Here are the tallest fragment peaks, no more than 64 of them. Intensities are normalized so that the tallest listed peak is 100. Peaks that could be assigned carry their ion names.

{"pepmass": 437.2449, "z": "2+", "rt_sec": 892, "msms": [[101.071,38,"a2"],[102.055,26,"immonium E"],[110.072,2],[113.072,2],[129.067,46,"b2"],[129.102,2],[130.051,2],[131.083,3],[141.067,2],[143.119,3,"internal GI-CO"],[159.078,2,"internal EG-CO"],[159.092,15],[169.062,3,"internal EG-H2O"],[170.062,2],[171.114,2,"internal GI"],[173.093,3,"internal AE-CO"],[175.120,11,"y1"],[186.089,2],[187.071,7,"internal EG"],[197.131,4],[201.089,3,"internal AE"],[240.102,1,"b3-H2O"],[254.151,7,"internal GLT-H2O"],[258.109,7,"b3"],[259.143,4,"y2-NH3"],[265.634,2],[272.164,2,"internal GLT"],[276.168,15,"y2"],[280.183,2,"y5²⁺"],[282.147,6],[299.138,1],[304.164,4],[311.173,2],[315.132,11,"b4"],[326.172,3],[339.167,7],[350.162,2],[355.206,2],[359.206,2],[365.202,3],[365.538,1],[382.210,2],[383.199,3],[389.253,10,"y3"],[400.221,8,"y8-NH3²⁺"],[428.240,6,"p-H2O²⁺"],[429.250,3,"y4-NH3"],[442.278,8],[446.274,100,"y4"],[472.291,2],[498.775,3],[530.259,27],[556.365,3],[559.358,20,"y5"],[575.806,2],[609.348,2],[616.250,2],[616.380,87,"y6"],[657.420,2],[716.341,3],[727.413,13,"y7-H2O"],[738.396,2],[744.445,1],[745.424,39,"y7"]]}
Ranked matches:
- GAEGIGLTR: 0.99
Elemental formula: C36H64N12O13; Theoretical neutral mass: 872.4716 Da; Intensity explained: 79%; Bonds covered: 7 of 8; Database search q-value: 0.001; Observed mass: 872.475 Da; Cleavage: one end was not made by the enzyme; Stretches of unproven order: G1-A2

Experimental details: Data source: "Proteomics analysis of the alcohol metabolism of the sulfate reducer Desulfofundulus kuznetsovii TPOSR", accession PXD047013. Taxon: Desulfofundulus sp. TPOSR. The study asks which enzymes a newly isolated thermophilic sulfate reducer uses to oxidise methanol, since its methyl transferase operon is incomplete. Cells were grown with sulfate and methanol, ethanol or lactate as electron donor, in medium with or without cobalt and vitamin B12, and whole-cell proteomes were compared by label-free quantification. Peptides were generated by digestion with trypsin. For these measurements the instrument was Orbitrap Exploris 480 and fragmentation was done by HCD.